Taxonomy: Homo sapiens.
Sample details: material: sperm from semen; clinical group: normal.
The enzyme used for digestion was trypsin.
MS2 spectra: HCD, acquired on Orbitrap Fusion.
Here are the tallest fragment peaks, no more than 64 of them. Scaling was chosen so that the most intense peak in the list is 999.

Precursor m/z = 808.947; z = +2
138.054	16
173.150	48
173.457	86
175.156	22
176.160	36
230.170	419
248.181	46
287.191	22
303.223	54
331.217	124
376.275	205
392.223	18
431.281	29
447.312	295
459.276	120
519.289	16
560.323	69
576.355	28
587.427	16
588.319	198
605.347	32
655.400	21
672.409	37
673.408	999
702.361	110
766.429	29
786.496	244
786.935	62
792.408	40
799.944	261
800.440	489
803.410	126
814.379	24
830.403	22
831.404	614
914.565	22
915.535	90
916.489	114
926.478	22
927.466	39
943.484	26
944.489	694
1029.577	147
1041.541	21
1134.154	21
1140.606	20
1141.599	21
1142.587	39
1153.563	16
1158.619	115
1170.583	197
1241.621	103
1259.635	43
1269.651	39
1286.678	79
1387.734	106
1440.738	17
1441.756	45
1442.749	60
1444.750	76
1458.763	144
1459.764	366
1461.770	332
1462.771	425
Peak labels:
  376.275 y1 +K(+229.16)
  447.312 y2 +A
  576.355 y3 +E
  673.408 y4 +P
  786.496 y5 +L
  915.535 y6 +E
  1029.577 y7 +N
  1158.619 y8 +E
  1286.678 y9 +Q
  331.217 b1 +(+229.16)-T
  459.276 b2 +Q
  588.319 b3 +E
  702.361 b4 +N
  831.404 b5 +E
  944.489 b6 +L
  1041.541 b7 +P
  1170.583 b8 +E
  1241.621 b9 +A
  655.400 y4-H2O
  1140.606 y8-H2O
  1141.599 y8-NH3
  1269.651 y9-NH3
  814.379 b5-NH3
  926.478 b6-H2O
  927.466 b6-NH3
  1153.563 b8-NH3
  303.223 a1
  431.281 a2
  560.323 a3
  803.410 a5
  916.489 a6
  1142.587 a8
  799.944 precursor-H2O^2
  800.440 precursor-NH3^2
  230.170 tag ion
Best candidate: (+229.16)-TQENELPEAK(+229.16), firm
Mods: a TMT 6/10/11-plex tag on the N-terminus and a TMT 6/10/11-plex tag on K10; Elemental formula: C64[13C]8H119N15[15N]2O24; Matched intensity: 73%; From protein: Fibronectin type III domain-containing protein 8 (FNDC8, Q8TC99); Species: Homo sapiens; Measured neutral mass: 1615.879 Da; Residues the ladder does not order: none